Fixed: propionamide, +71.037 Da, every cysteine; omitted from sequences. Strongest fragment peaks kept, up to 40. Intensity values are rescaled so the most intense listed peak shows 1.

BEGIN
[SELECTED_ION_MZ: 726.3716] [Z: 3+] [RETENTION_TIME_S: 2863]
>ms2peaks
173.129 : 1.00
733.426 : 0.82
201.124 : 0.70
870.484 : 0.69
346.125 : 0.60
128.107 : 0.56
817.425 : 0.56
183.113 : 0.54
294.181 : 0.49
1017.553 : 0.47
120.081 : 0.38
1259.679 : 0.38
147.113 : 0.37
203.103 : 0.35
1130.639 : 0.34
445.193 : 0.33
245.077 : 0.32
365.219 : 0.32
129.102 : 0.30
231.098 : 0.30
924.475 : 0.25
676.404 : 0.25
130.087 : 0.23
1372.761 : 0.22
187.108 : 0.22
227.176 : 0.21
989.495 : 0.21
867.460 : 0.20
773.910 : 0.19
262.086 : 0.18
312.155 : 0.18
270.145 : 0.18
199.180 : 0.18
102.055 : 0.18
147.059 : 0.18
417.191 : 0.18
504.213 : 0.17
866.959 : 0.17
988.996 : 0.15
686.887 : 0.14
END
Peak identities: 147.113: y1 | 294.181: y2 | 365.219: y3 | 183.113: y3^2 | 676.404: y6 | 733.426: y7 | 870.484: y8 | 1017.553: y9 | 1130.639: y10 | 1259.679: y11 | 1372.761: y12 | 686.887: y12^2 | 773.910: y13^2 | 817.425: y14^2 | 866.959: y15^2 | 924.475: y16^2 | 988.996: y17^2 | 201.124: b2 | 445.193: b4 | 129.102: y1-H2O | 130.087: y1-NH3 | 312.155: b3-H2O | 173.129: a2 | 187.108: VS internal | 203.103: TE-CO internal | 231.098: TE internal | 245.077: ED internal | 262.086: SC internal | 346.125: TED internal | 504.213: SCLE internal | 102.055: imm. E | 120.081: imm. F | 867.460: y15^2 isotope | 989.495: y17^2 isotope
Sequence: VTEDVSCLELFHGPTLAFK
Conf.: very high, 99%
Could also be: none found
Modifications: only the fixed ones
Molecular formula: C99H153N23O30S
Error: +2.5 ppm
Bonds covered: 15 of 18
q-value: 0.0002
Neutral mass: 2176.093 Da

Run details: The proteins had been digested by trypsin. Instrument for these spectra: Q Exactive.